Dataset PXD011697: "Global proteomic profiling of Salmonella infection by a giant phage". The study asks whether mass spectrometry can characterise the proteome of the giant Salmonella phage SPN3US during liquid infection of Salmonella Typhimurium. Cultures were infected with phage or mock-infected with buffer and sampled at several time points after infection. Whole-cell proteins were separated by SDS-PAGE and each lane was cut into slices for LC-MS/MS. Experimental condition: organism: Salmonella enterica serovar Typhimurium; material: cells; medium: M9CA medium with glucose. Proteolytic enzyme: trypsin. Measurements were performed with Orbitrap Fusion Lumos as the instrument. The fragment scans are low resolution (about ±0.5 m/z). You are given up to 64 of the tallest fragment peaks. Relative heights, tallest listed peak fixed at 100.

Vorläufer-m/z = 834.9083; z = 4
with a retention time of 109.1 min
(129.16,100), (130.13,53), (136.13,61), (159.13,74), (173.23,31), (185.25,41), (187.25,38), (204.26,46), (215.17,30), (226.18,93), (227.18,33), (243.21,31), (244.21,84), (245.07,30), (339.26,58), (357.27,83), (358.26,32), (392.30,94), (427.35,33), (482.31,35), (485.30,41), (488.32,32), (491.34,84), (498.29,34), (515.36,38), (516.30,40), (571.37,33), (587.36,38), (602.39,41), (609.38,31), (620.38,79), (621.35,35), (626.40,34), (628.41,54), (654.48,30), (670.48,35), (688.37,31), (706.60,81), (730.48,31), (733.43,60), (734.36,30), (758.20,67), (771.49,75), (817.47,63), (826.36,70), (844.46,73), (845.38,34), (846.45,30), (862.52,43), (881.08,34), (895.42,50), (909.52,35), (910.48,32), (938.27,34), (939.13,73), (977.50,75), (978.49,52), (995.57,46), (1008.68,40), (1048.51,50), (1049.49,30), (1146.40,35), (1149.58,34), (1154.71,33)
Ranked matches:
* DKLSAITDWSAENVHHAIQATADELEVGMGK, probability 99%
Mods: none; Molecular formula: C143H226N40O50S; Mass error: -1.5 ppm; Bonds covered: 14 of 30; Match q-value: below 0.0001; Precursor neutral mass: 3335.604 Da
Peak assignments: y1-H2O 129.16, y4 392.30, y5 491.34, b2 244.21, b3 357.27, y6 620.38, y9 977.50, imm W 159.13, b8 844.46, y7 733.43, b6 628.41, y9 iso1 978.49, y10 1048.51, y2 204.26, y8 862.52, b5 515.36, y6 iso1 621.35, y11 1149.58, b8 iso1 845.38, y7 iso1 734.36, y10 iso1 1049.49